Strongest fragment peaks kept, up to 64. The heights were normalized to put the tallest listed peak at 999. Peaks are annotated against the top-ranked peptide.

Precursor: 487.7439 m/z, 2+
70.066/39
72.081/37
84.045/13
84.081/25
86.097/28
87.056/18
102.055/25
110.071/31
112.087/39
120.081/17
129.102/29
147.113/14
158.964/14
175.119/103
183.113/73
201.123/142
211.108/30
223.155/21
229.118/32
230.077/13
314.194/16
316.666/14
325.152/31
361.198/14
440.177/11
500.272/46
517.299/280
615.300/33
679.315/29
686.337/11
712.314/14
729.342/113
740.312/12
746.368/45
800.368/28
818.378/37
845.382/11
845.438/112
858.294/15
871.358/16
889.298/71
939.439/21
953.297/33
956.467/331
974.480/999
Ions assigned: y1 175.119, y3 517.299, y4(2+) 316.666, y5 746.368, y6 845.438, b2 229.118, b6 800.368, y2-NH3 314.194, y3-NH3 500.272, y4-NH3 615.300, y5-NH3 729.342, b2-H2O 211.108, b3-H2O 325.152, b4-H2O 440.177, a1 102.055, a2 201.123, p 974.480, V immonium 72.081, E-H2O immonium 84.045, N immonium 87.056, R-NH3 immonium 112.087
Possible peptides:
1. EVNDWRR [high]
Modifications: none
Formula: C41H63N15O13
Explained intensity: 70%
Backbone bonds with an ion: 5 of 6
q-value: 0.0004
From protein: Putative membrane protein (NCAV_0243, A0A2K5AP76)
Neutral mass: 973.473 Da

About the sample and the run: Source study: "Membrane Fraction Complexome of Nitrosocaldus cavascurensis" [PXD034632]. The sample was sourced from Candidatus Nitrosocaldus cavascurensis. Recorded for this sample: material: cell membrane fraction; medium: freshwater medium with 1 mM ammonium chloride and 1 mM pyruvate; setting: bioreactor batch culture at 68 °C, pH 7.0; extract: n-dodecyl-beta-D-maltoside solubilized membrane proteins, blue-native PAGE gel bands. Digest: trypsin. The mass spectrometer was Q Exactive HF. Where isotope peaks gave a fragment's charge, it was converted to its singly charged m/z.